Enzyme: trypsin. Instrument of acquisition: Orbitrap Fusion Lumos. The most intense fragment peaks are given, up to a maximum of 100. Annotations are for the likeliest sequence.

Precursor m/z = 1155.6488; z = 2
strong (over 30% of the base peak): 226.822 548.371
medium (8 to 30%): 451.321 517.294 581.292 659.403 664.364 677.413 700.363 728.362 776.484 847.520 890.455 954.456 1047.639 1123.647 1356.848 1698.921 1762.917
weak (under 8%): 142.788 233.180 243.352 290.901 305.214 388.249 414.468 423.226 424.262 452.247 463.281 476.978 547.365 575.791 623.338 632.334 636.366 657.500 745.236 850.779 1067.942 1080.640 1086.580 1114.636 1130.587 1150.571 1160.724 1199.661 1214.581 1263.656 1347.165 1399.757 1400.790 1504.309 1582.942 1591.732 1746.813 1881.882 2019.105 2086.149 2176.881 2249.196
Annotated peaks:
y1 451.32
y2 548.37
y3 677.41
y4 776.48
y5 847.52
y7 1047.64
y8 1160.72
y10 1356.85
y12 1582.94
b1 452.25
b2 581.29
b3 728.36
b5 954.46
b7 1150.57
b8 1263.66
b13 1762.92
y3-H2O 659.40
b2-CH4SO 517.29
b3-CH4SO 664.36
b5-CH4SO 890.46
b7-CH4SO 1086.58
b8-CH4SO 1199.66
b13-CH4SO 1698.92
a1 424.26
a3 700.36
p-CH4SO++ 1123.65
PEPV internal 423.23
PEPVIS internal 623.34
cleaved tag 305.21
Call: [TMTpro]-M[Oxidation]EFPEPVISIAVEPK[TMTpro] (near certain, 99%)
Mods: a TMTpro tag on the N-terminus, oxidation on M1 and a TMTpro tag on K15 | Monoisotopic mass: 2309.2838 Da | Intensity explained: 68% | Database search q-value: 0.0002 | Order not shown by the fragments: P4-E5, P6-V7, S9-I10